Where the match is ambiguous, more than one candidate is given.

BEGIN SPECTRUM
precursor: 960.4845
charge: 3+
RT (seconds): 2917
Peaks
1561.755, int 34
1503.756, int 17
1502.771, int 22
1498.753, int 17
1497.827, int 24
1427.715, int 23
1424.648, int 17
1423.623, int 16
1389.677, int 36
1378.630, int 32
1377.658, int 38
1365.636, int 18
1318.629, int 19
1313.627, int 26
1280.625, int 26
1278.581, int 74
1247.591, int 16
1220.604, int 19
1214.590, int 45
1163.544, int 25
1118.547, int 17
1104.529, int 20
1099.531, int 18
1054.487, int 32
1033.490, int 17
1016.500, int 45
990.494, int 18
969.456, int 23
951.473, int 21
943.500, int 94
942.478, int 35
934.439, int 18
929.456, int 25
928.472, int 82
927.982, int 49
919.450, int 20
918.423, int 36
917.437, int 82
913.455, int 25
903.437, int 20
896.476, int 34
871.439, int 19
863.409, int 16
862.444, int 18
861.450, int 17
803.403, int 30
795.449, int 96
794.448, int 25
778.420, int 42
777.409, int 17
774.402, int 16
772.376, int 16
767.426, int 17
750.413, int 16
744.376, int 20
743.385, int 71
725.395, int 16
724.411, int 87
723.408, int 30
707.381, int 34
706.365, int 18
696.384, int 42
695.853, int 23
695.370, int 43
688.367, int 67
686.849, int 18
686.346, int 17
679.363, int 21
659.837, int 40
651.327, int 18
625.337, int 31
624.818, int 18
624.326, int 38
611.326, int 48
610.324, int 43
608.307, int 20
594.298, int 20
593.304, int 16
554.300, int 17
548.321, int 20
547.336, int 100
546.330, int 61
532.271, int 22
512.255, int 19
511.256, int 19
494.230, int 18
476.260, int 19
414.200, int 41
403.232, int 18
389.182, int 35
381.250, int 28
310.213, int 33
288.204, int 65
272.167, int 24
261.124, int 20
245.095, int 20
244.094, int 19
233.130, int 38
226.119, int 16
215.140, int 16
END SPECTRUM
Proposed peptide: TLGLYGK(+14.02)DQQEAALVDM(+15.99)VNDGVEDLR (0.50); else TLGLYGKDQQE(+14.02)AALVDM(+15.99)VNDGVEDLR (0.20); else TLGLYGKD(+14.02)QQEAALVDM(+15.99)VNDGVEDLR (0.15)
Localization is not certain.
From protein: Glutathione S-transferase P (GSTP1, P09211) | Residues: 76-101 | Protein's organism: Homo sapiens | Neutral mass: 2878.432 Da
Assignments for the leading candidate: 288.204 (y2), 403.232 (y3), 532.271 (y4), 688.367 (y6), 803.403 (y7), 917.437 (y8), 1016.500 (y9), 1163.544 (y10), 1278.581 (y11), 1377.658 (y12), 1561.755 (y14), 215.140 (b2), 272.167 (b3), 548.321 (b5), 624.326 (b11 2+), 659.837 (b12 2+), 1389.677 (b13), 695.370 (b13 2+), 1502.771 (b14), 772.376 (y14-H2O 2+), 651.327 (b12-NH3 2+), 686.346 (b13-H2O 2+), 686.849 (b13-NH3 2+), 743.385 (b14-NH3 2+)

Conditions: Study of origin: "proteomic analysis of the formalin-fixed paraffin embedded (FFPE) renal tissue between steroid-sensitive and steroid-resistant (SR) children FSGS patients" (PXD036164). Sampled organism(s): Homo sapiens. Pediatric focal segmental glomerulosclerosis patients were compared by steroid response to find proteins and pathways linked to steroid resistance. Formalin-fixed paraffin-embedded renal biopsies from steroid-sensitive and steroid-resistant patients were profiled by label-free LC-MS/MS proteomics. Conditions of this sample: material: kidney biopsy, formalin-fixed paraffin-embedded; clinical group: focal segmental glomerulosclerosis (children). The proteins underwent trypsin digestion. Fragmentation: HCD; instrument: Q Exactive HF.